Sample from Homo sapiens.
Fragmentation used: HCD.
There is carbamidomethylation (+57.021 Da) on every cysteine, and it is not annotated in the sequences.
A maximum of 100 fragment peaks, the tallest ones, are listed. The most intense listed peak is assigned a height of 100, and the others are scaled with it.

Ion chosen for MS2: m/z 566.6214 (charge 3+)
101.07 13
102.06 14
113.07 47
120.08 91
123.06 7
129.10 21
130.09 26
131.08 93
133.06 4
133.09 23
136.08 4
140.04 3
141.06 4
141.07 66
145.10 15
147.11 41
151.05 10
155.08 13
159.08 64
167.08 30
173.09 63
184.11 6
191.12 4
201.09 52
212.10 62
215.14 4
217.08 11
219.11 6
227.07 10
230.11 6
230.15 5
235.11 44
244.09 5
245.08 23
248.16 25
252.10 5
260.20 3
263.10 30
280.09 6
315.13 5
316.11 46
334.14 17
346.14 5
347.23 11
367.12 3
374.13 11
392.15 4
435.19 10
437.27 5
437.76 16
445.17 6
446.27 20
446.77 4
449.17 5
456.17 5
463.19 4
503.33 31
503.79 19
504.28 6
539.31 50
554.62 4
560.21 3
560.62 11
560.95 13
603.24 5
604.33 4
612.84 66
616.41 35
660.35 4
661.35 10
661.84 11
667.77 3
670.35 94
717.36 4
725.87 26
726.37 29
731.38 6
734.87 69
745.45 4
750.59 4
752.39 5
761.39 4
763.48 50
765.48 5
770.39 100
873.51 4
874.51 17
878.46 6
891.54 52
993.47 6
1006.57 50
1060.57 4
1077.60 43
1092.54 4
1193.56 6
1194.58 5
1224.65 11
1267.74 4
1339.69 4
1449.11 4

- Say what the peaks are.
  y1+ at 147.11, y2+ at 248.16, y3+ at 347.23, y4+ at 503.33, y5+ at 616.41, y6+ at 763.48, y7+ at 891.54, y7++ at 446.27, y8+ at 1006.57, y8++ at 503.79, y9+ at 1077.60, y9++ at 539.31, y10++ at 612.84, y11+ at 1339.69, y11++ at 670.35, y12++ at 734.87, y13++ at 770.39, b2+ at 159.08, b3+ at 230.11, y1-H2O+ at 129.10, y1-NH3+ at 130.09, y2-H2O+ at 230.15, y7-NH3+ at 874.51, y7-H2O++ at 437.27, y7-NH3++ at 437.76, y10-NH3++ at 604.33, y11-H2O++ at 661.35, y11-NH3++ at 661.84, y12-H2O++ at 725.87, y13-H2O++ at 761.39, b2-H2O+ at 141.07, b3-H2O+ at 212.10, b5-H2O+ at 456.17, b6-H2O+ at 603.24, a2+ at 131.08, p-H2O+++ at 560.62, p-NH3+++ at 560.95, int. TA-CO at 145.10, int. TA-H2O at 155.08, int. TA at 173.09, int. FA-CO at 191.12, int. AE at 201.09, int. ED-CO at 217.08, int. FA at 219.11, int. ED-H2O at 227.07, int. DF-CO at 235.11, int. DQ at 244.09, int. ED at 245.08, int. DF at 263.10, int. ADQ at 315.13, int. AED at 316.11, int. DFA at 334.14, int. DFAD at 449.17, Imm-Q at 101.07, Imm-E at 102.06, Imm-F at 120.08, y12-H2O++ isotope at 726.37

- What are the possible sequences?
  GTAEDFADQFLRVTK [99%]

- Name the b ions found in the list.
  b2 and b3.

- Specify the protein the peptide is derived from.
  Surfeit locus protein 4 (SURF4, O15260), residues 8 to 22.

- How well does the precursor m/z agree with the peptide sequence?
  The calculated value is m/z 566.6213, and the resulting error is +0.2 ppm.

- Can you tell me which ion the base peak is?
  mz=770.39; ion=y13++; description=the last 13 residues (AEDFADQFLRVTK), charge 2+